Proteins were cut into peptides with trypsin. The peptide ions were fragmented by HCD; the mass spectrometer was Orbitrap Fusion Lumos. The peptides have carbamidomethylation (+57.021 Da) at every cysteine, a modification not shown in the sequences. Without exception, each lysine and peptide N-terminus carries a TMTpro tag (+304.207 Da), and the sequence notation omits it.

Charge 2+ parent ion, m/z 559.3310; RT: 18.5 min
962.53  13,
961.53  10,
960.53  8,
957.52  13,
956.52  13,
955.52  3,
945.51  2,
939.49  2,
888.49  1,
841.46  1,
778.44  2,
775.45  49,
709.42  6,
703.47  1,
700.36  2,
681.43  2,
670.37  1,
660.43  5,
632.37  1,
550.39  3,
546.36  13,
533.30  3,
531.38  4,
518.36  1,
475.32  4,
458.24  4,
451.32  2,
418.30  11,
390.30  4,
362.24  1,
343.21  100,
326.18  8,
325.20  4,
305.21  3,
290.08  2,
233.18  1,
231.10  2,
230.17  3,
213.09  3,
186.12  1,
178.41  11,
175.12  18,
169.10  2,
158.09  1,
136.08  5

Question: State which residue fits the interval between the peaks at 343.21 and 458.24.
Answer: Between the peaks lies a gap of 115.03, matching aspartate (D), for which the residue mass is 115.03.

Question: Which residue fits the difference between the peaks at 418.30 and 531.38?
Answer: For a gap of 113.08, the match is leucine or isoleucine (L/I), with residue mass 113.08.

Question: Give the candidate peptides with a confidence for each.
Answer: IIEDPAR (98%)

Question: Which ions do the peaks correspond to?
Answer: y1-NH3 at 158.09, internal-PA at 169.10, y1 at 175.12, internal-DP at 213.09, tag ion at 305.21, y3-H2O at 325.20, y3-NH3 at 326.18, y3 at 343.21, a1 at 390.30, b1 at 418.30, y4 at 458.24, b2 at 531.38, b3 at 660.43, y6 at 700.36, b4 at 775.45

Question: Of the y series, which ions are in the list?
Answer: y1, y3, y4 and y6.